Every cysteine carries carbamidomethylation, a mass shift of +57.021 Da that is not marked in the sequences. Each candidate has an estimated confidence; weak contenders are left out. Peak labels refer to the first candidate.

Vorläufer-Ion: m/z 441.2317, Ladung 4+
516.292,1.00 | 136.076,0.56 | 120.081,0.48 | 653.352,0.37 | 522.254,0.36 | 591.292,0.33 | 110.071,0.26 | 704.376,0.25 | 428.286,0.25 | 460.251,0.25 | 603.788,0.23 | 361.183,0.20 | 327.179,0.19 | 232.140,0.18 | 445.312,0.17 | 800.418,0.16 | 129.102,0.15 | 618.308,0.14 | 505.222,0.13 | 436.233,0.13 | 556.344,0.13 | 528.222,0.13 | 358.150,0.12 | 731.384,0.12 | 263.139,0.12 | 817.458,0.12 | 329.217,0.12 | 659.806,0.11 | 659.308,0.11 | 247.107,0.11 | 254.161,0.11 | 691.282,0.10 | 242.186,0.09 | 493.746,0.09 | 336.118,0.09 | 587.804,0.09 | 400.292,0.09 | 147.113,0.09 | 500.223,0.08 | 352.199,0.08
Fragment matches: 263.14 -> y2; 516.29 -> y4; 653.35 -> y5; 327.18 -> y5^2; 800.42 -> y6; 436.23 -> y7^2; 493.75 -> y8^2; 522.25 -> y9^2; 603.79 -> y10^2; 242.19 -> b2; 329.22 -> b3; 428.29 -> b4; 556.34 -> b5; 659.31 -> y11-NH3^2; 400.29 -> a4; 254.16 -> PR internal; 336.12 -> YGD internal; 110.07 -> Imm-H; 120.08 -> Imm-F; 136.08 -> Imm-Y; 659.81 -> y11-NH3^2+i
Putative IDs: {"KISVQYGDAFHPRPF": "very strong"}
Backbone bonds with an ion: 11 of 14; Organism: Homo sapiens; Measured neutral mass: 1760.898 Da

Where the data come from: Origin (species): Homo sapiens. The technique used to fragment the peptides was HCD.